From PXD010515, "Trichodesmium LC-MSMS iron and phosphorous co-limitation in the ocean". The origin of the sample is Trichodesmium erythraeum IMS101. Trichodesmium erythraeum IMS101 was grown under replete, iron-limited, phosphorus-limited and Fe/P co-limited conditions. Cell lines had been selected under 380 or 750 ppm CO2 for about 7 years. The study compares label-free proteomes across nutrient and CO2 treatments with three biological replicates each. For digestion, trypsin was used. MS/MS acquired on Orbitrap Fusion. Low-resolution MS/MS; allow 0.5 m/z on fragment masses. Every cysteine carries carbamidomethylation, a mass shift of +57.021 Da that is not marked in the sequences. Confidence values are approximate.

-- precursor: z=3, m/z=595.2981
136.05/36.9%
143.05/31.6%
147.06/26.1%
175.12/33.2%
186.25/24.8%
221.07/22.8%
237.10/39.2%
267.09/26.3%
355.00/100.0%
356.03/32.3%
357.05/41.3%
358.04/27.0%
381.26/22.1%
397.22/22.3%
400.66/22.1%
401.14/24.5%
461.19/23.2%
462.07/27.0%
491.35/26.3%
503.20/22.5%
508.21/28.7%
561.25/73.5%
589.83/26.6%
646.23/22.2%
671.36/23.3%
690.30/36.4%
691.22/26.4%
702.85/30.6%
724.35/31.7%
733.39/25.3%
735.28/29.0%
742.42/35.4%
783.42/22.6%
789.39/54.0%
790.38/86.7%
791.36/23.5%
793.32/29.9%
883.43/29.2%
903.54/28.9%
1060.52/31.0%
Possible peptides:
- VHSGPM[+15.9949]VSAIVEHNYK: 90%
Modified residues: oxidation on M6
Error: +0.1 ppm
Matched intensity: 33%
Bond coverage: 7 of 15
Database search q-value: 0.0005
Protein: 4-diphosphocytidyl-2-C-methyl-D-erythritol kinase (ispE, Q10VR1)
Precursor neutral mass: 1782.872 Da
Residues the ladder does not order: V1-H2, S3-G4, P5-V7, S8-I10, H13-Y15
Labelled peaks:
136.05,immonium Y
147.06,y_1
237.10,b_2
381.26,b_4
397.22,b_8-H2O++
561.25,y_4
690.30,y_5
702.85,y_12++
724.35,b_7
789.39,y_6
793.32,b_8-H2O
1060.52,y_9